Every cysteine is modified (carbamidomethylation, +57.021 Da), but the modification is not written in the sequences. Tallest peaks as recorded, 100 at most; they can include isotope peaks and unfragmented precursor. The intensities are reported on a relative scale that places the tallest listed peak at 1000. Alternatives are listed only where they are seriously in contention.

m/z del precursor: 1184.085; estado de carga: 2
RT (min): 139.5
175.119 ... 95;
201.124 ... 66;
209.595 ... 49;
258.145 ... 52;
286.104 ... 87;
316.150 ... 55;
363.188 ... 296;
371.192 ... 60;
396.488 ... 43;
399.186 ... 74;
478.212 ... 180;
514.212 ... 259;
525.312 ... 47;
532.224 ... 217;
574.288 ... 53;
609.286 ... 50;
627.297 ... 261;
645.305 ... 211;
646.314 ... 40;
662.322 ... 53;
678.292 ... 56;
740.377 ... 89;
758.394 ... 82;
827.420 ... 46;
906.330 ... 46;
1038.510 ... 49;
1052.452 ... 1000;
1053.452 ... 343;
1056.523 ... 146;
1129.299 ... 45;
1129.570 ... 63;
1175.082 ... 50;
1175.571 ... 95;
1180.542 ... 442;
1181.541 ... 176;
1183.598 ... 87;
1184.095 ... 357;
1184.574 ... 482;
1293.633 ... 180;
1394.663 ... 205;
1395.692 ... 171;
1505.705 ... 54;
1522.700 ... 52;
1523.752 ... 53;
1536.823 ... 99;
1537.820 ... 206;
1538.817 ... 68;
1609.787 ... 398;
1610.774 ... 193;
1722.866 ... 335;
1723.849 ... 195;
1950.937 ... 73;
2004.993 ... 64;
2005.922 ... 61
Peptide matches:
1. ESSIDILSQTIKPYNAEDSEK [99%]
Backbone bonds with an ion: 11 of 20; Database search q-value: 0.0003; From protein: CXXC motif containing zinc binding protein (CZIB, B5G1B4); Residues: 73-93; Measured neutral mass: 2366.155 Da; Order not shown by the fragments: E1-I4, S8-Q9, P13-N15, A16-E17, S19-K21
Fragment assignments:
1052.45 → y9
1180.54 → y10
1609.79 → y14
1053.45 → y9+i
1722.87 → y15
363.19 → y3
627.30 → b6-18
514.21 → b5-18
532.22 → b5
645.31 → b6
1394.66 → y12
1293.63 → y11
478.21 → y4
1181.54 → y10+i
1056.52 → b10-18
1175.57 → precursor-17(2+)
740.38 → b7-18
286.10 → b3-18
758.39 → b7
399.19 → b4-18
1950.94 → y17
201.12 → SI internal
2004.99 → b18
678.29 → y6
316.15 → SID internal
1505.71 → y13-17
258.15 → y2-18
1175.08 → precursor-18(2+)
827.42 → b8-18
646.31 → b6+i

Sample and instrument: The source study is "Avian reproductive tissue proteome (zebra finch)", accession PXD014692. The sample was prepared from Taeniopygia guttata. Sample conditions: run type: fraction series; extract: RIPA buffer protein extract, SDS-PAGE in-gel tryptic digest. Digestion: trypsin. The peptide ions were fragmented by HCD; the mass spectrometer was Q Exactive.